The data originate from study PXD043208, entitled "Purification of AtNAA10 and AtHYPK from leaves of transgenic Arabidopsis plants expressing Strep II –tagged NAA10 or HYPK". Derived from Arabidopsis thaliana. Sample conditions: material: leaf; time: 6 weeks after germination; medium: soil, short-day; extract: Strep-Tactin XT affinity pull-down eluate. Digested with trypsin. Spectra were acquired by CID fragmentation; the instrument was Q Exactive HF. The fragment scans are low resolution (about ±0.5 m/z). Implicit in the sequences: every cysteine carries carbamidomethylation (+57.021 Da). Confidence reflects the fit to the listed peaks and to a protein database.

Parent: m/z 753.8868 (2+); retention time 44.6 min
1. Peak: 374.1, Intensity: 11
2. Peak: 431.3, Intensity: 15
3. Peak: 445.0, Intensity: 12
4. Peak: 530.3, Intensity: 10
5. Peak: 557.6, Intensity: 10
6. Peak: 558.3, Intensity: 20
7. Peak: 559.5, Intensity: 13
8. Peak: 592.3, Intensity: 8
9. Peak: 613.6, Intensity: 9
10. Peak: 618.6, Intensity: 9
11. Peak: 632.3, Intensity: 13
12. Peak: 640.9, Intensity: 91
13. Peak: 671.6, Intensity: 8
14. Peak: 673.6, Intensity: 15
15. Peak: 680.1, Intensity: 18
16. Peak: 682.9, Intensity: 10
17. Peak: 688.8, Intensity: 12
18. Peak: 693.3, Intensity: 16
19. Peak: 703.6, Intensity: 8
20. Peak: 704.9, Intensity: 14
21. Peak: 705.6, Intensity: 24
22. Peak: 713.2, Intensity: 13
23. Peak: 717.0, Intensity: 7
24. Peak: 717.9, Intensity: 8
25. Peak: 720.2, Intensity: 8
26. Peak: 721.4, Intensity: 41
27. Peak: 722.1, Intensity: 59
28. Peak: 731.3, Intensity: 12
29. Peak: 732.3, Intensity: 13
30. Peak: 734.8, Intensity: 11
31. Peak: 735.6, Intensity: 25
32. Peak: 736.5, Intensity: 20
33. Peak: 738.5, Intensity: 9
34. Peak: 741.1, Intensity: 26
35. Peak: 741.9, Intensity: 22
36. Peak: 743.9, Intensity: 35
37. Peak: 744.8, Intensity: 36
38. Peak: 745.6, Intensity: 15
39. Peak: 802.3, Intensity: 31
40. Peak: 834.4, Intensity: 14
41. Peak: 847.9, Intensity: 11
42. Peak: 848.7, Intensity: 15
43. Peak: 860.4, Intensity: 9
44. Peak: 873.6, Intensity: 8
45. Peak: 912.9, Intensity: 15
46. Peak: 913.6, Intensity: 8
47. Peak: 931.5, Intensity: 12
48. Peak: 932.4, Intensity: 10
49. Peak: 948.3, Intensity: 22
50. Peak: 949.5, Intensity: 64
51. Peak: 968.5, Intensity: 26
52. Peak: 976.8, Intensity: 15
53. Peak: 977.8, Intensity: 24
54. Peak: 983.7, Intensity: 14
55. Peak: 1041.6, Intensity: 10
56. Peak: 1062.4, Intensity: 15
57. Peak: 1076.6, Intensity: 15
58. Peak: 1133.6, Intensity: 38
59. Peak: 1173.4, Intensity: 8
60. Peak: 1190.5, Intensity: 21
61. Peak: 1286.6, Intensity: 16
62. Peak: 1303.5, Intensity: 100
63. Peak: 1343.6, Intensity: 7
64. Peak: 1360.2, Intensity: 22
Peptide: LIM(ox)AIM(ox)ENQNLGK 0.99
Formula: C63H111N17O21S2
Precursor mass error: +0.6 ppm
Explained intensity: 44%
Bond coverage: 10 of 12
Order not fixed by the main ion series: G12-K13
Assignments: y4+ at 431.3 | y7+ at 802.3 | y8+ at 949.5 | y9+ at 1062.4 | y10+ at 1133.6 | y11++ at 640.9 | b3+ at 374.1 | b4+ at 445.0 | b5+ at 558.3 | b7+ at 834.4 | b8+ at 948.3 | b9+ at 1076.6 | b10+ at 1190.5 | b11+ at 1303.5 | b10-NH3+ at 1173.4 | b11-NH3+ at 1286.6 | b12-NH3+ at 1343.6 | a5+ at 530.3 | b8-NH3+ or y8-H2O+ at 931.5 | p-H2O++ at 744.8